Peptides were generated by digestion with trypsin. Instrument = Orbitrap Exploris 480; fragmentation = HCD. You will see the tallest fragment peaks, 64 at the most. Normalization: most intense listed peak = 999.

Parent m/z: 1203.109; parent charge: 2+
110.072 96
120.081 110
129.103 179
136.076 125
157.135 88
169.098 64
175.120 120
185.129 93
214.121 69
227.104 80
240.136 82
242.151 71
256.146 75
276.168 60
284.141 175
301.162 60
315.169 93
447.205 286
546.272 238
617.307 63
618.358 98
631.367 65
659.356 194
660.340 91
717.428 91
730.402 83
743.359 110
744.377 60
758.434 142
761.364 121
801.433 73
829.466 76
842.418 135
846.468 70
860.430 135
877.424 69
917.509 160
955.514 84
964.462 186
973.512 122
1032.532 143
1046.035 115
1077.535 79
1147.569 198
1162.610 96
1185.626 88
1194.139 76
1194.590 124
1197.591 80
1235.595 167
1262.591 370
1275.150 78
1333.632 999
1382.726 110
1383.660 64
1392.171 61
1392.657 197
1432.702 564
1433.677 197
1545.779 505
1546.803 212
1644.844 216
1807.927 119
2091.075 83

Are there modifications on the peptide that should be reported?
No reportable modification.

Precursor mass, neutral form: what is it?
2404.203 Da, found by subtracting 1.00728 from the m/z and multiplying the difference by 2.

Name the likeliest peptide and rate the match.
AAATPWYVLVADDDAEVQTITR (99%)

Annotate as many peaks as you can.
136.076 = Imm-Y, 175.120 = y1, 214.121 = b3, 256.146 = int PW-CO, 276.168 = y2, 284.141 = int PW, 315.169 = b4, 447.205 = int PWY, 546.272 = int PWYV, 618.358 = y5, 659.356 = int PWYVL, 717.428 = y6, 743.359 = b7-H2O, 761.364 = b7, 842.418 = b8-H2O, 846.468 = y7, 860.430 = b8, 917.509 = y8, 955.514 = b9-H2O, 973.512 = b9, 1032.532 = y9, 1046.035 = y18++, 1147.569 = y10, 1194.590 = parent-NH3++, 1262.591 = y11, 1333.632 = y12, 1432.702 = y13, 1545.779 = y14, 1644.844 = y15, 1807.927 = y16, 2091.075 = y18

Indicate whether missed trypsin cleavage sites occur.
Zero.